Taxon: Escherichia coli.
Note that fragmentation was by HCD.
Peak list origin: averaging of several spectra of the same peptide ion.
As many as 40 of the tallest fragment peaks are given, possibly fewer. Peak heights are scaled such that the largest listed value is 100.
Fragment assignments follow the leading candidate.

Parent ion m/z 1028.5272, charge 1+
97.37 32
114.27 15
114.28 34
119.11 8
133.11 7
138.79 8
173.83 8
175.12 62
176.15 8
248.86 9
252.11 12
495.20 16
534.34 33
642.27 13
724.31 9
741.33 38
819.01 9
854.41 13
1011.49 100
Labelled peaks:
175.12 → y1
534.34 → y4
252.11 → b2
495.20 → b5
642.27 → b6
741.33 → b7
854.41 → b8
724.31 → b7-NH3
1011.49 → p-NH3
Assignment: NHGGEFVLR
Confidence: confident
Modifications: none
Formula: C45H69N15O13
Intensity explained: 68%
Backbone bonds with an ion: 5 of 8
From protein: Glutamate--tRNA ligase (gltX, P04805)
Location: 32-40
Taxon: Escherichia coli
Order taken from the database: N1-H2, G3-E5